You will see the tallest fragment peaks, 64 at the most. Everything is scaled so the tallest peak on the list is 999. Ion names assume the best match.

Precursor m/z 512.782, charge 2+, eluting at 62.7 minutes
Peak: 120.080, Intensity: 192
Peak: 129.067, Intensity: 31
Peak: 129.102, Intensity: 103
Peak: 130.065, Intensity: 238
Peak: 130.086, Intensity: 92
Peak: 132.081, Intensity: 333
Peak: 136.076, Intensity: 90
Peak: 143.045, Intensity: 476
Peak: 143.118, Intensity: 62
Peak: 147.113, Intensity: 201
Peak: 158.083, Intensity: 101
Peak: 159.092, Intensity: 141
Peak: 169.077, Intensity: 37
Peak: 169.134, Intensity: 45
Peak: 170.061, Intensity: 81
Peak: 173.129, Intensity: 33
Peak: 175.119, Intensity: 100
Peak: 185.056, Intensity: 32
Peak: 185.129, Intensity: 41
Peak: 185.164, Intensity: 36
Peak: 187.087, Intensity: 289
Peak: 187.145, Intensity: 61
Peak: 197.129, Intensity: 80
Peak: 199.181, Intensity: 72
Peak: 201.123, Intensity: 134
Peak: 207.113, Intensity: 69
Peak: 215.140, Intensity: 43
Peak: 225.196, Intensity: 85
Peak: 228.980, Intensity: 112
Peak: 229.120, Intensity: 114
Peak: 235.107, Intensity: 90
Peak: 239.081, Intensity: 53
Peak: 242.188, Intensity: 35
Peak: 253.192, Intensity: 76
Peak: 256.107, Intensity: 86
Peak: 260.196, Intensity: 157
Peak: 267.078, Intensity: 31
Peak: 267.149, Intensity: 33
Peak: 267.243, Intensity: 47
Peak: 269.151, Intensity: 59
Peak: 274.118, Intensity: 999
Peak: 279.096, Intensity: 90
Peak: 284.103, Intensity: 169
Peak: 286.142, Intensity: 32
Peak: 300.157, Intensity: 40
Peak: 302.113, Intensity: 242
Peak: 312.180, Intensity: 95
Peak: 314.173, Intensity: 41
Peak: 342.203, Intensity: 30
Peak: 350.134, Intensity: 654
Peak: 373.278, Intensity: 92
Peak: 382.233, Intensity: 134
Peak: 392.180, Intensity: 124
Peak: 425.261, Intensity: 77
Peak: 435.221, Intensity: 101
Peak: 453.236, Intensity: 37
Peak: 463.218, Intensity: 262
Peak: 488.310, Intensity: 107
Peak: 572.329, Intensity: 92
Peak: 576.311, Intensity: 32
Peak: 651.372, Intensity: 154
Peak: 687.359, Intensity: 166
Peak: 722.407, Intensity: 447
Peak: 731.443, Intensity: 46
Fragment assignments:
imm(F): 120.080
y5: 687.359
b4-H2O: 435.221
y1: 175.119
y2: 312.180
y4: 572.329
a2: 197.129
y3: 425.261
b2-H2O: 207.113
b4: 453.236
Possible sequences:
1) [Gln->pyro-Glu]-QIIDFIHR - 0.90
Modified residues: cyclisation to pyroglutamate on the N-terminus
Elemental formula: C48H73N13O12
Matched intensity: 12%

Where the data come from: Sample details: organism: Metallosphaera javensis; material: whole cells; treatment: none (host monoculture). Digestion protease: trypsin. Acquired on Orbitrap Exploris 480 with HCD.